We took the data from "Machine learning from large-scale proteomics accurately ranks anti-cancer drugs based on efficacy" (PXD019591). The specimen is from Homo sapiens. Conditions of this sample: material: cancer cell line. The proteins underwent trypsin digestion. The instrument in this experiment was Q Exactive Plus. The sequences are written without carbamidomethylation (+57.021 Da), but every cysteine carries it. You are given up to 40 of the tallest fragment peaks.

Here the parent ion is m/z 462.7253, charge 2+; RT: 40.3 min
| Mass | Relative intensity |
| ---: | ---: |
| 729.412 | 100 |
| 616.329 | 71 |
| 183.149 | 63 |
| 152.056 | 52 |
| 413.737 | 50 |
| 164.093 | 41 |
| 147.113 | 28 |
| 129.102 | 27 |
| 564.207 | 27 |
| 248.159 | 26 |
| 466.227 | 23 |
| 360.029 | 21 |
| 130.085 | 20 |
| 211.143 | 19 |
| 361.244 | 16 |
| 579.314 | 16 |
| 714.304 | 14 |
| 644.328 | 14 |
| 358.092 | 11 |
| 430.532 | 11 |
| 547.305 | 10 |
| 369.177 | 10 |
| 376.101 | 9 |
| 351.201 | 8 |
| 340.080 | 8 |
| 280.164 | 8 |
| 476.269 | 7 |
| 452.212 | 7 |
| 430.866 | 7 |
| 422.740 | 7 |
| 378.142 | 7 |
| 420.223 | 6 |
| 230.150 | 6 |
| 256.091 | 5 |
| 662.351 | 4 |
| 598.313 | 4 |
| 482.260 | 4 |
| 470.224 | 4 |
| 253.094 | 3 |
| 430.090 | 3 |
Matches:
#1 PLS[+79.9663]ADLTK, high, 99%
Mods: phosphorylation on S3 | Chemical formula: C37H66N9O16P | Calculated monoisotopic mass: 923.4365 Da | Mass error: -0.5 ppm | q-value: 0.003 | From protein: Uncharacterized protein KIAA1671 (KIAA1671, Q9BY89) | Protein positions: 506-513 | Organism: Homo sapiens | Measured neutral mass: 923.436 Da | Residues the ladder does not order: P1-L2
Explained peaks: y1 = 147.11; y2 = 248.16; y3 = 361.24; y4 = 476.27; y5 = 547.31; y6 = 714.30; b2 = 211.14; b3 = 378.14; b5 = 564.21; y1-H2O = 129.10; y1-NH3 = 130.09; y2-H2O = 230.15; y6-H3PO4 = 616.33; y7-H3PO4 = 729.41; b3-H3PO4 = 280.16; b4-H3PO4 = 351.20; b5-H3PO4 = 466.23; b6-H3PO4 = 579.31; a2 = 183.15; prec-H3PO4^2+ = 413.74